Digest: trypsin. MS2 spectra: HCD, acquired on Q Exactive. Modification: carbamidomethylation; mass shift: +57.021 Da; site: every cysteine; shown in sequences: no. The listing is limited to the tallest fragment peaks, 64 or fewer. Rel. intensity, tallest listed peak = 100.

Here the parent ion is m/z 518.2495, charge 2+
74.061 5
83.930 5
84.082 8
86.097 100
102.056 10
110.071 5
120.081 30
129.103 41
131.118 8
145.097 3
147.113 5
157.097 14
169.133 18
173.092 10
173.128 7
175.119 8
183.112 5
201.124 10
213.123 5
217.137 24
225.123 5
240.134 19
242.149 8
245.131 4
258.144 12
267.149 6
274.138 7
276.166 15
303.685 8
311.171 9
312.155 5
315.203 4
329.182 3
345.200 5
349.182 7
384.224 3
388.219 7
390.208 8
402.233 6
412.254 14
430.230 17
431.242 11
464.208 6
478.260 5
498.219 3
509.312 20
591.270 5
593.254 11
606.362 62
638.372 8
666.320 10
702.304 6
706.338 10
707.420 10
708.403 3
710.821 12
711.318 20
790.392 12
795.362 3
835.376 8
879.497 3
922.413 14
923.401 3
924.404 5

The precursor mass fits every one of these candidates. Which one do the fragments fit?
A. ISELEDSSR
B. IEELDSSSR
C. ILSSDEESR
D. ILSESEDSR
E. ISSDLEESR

Choose A, ISELEDSSR. How many b and y ions does each candidate match? 8 for A, 3 for B, 2 for C, 3 for D and 4 for E.

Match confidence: 99%
Ions assigned: 86.097 (imm L/I), 102.056 (imm E), 173.128 (a2), 175.119 (y1), 183.112 (b2-H2O), 201.124 (b2), 312.155 (b3-H2O), 349.182 (y3), 464.208 (y4), 593.254 (y5), 706.338 (y6), 835.376 (y7), 922.413 (y8)
Probably mixed in: GVTATPPPPAK [z=2] - 147.113 (y1), 157.097 (b2), 258.144 (b3), 315.203 (y3), 329.182 (b4), 412.254 (y4), 430.230 (b5), 509.312 (y5), 606.362 (y6), 879.497 (y9)